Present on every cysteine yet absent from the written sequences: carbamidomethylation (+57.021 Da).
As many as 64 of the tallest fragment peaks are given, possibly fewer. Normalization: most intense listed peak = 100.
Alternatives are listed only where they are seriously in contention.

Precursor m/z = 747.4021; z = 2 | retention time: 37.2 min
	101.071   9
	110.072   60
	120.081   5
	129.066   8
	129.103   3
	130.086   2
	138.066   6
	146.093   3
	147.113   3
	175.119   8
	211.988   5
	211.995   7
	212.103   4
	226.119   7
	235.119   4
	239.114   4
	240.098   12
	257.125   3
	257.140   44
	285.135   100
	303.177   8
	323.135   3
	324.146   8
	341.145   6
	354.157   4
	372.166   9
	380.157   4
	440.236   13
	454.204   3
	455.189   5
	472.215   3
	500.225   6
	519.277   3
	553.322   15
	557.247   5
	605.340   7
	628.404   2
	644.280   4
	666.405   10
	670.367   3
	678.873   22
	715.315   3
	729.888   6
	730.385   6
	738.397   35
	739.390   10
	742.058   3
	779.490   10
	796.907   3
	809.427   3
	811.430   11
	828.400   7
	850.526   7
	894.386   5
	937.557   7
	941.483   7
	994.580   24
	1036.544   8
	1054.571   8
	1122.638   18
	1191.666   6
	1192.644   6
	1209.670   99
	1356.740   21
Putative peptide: HFSQGSALILHQR, probability 99%
Mods: none
Chemical formula: C66H104N22O18
Precursor error: -0.2 ppm
Matched intensity: 78%
Cleavages seen: 12 of 12
From protein: Zinc finger protein 24 (ZNF24, P17028)
Location: 259-271
Precursor neutral mass: 1492.790 Da
Assigned peaks:
  101.071 Imm-Q
  110.072 Imm-H
  120.081 Imm-F
  175.119 y1
  257.140 a2
  285.135 b2
  303.177 y2
  354.157 b3-H2O
  372.166 b3
  440.236 y3
  500.225 b4
  519.277 b10-NH3++
  553.322 y4
  557.247 b5
  605.340 y11++
  644.280 b6
  666.405 y5
  678.873 y12++
  715.315 b7
  738.397 p-H2O++
  779.490 y6
  828.400 b8
  850.526 y7
  937.557 y8
  941.483 b9
  994.580 y9
  1054.571 b10
  1122.638 y10
  1191.666 y11-H2O
  1192.644 y11-NH3
  1209.670 y11
  1356.740 y12

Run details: This sample is of Homo sapiens origin. Conditions of this sample: strain: U2OS; material: cells; method: Q Exactive HF. Peptides were produced with trypsin as the protease. The spectra were recorded with HCD fragmentation.